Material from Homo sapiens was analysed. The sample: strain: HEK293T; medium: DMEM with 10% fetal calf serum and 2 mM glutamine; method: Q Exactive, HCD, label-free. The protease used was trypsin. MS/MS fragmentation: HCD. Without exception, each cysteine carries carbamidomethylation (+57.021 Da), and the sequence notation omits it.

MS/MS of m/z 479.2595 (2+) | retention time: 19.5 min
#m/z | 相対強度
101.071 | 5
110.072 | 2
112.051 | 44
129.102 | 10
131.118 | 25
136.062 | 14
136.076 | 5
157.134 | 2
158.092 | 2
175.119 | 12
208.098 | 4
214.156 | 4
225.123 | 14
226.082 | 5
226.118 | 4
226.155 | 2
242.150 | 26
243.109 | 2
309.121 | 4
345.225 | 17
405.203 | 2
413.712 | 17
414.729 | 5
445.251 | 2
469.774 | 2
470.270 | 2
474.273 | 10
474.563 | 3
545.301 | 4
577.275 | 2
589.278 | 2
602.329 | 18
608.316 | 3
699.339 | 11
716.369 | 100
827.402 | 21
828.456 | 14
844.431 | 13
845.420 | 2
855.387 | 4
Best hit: IQNGAQ[Deamidated]GIR
Estimated confidence: 99%
Modified residues: deamidation on Q6; Formula: C39H68N14O14; Theoretical neutral mass: 956.5039 Da; Precursor mass error: +0.5 ppm; Intensity explained: 59%; Cleavages seen: 7 of 8; Protein match: Heterogeneous nuclear ribonucleoprotein H (HNRNPH1, P31943); Position in protein: 36-44; Measured neutral mass: 956.504 Da; Residues the ladder does not order: G7-I8
Fragment annotation:
| m/z | ion |
|---|---|
| 101.071 | imm. Q |
| 158.092 | y1-NH3 |
| 175.119 | y1 |
| 214.156 | a2 |
| 225.123 | b2-NH3 |
| 242.150 | b2 |
| 243.109 | int QN |
| 345.225 | y3 |
| 474.273 | y4 |
| 545.301 | y5 |
| 602.329 | y6 |
| 699.339 | y7-NH3 |
| 716.369 | y7 |
| 827.402 | y8-NH3 |
| 844.431 | y8 |